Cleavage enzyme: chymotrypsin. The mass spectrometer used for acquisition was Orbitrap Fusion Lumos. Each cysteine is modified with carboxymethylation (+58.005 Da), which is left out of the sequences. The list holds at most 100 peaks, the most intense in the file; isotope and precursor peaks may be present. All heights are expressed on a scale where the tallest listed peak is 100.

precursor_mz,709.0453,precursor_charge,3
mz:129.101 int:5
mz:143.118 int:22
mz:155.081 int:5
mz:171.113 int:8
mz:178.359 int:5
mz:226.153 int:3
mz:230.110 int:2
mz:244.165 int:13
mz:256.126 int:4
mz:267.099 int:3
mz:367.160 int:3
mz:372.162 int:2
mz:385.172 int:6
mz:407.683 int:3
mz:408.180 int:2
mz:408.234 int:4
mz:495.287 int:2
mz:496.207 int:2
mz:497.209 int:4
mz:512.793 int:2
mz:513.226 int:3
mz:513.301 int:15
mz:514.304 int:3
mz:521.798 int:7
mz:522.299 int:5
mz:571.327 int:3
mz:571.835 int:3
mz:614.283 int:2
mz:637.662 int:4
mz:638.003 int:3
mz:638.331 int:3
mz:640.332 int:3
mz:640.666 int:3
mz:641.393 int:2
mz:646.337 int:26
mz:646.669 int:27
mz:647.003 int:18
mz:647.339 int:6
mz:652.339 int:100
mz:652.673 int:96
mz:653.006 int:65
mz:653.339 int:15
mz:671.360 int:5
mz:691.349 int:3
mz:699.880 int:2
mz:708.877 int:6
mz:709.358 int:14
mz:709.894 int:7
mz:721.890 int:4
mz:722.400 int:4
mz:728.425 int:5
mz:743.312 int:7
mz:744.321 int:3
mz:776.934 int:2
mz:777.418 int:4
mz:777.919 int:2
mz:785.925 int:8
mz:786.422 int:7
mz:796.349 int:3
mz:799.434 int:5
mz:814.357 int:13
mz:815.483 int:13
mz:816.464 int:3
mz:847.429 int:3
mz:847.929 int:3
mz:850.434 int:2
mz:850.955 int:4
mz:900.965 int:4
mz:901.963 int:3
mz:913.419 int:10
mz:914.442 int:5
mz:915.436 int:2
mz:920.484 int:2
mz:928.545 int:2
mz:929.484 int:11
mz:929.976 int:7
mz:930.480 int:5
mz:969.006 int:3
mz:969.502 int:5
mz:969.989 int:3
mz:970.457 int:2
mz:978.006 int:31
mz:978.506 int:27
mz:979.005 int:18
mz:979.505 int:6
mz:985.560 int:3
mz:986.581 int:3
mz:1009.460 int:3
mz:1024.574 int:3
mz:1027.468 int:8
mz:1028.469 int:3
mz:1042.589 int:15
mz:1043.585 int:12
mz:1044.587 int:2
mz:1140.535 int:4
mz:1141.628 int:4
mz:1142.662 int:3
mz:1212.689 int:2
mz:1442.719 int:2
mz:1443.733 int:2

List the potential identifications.
  AVPGTEQTEAVGGLSSKPATPK, very high, 99%

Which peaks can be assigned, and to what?
mz,ion
129.101,y1-H2O
143.118,a2
155.081,internal-PG
171.113,b2
226.153,y2-H2O
230.110,internal-QT
244.165,y2
256.126,internal-PGT
385.172,internal-PGTE
408.234,y8(2+)
495.287,y5-H2O
512.793,y11-H2O(2+)
513.226,internal-PGTEQ
513.301,y5
514.304,y5 iso1
521.798,y11(2+)
522.299,y11(2+) iso1
571.327,y12(2+)
641.393,y6
652.339,y20(3+)
652.673,y20(3+) iso1
653.006,y20(3+) iso2
653.339,y20(3+) iso3
671.360,y14(2+)
721.890,y15(2+)
728.425,y7
776.934,y16-H2O(2+)
777.418,y16-NH3(2+)
777.919,y16-NH3(2+) iso1
785.925,y16(2+)
786.422,y16(2+) iso1
850.434,y17(2+)
900.965,y18(2+)
913.419,b9
920.484,y19-H2O(2+)
928.545,y9
929.484,y19(2+)
969.006,y20-H2O(2+)
969.502,y20-NH3(2+)
978.006,y20(2+)
978.506,y20(2+) iso1
979.005,y20(2+) iso2
979.505,y20(2+) iso3
985.560,y10
1024.574,y11-H2O
1042.589,y11
1043.585,y11 iso1
1044.587,y11 iso2
1140.535,b12
1212.689,y13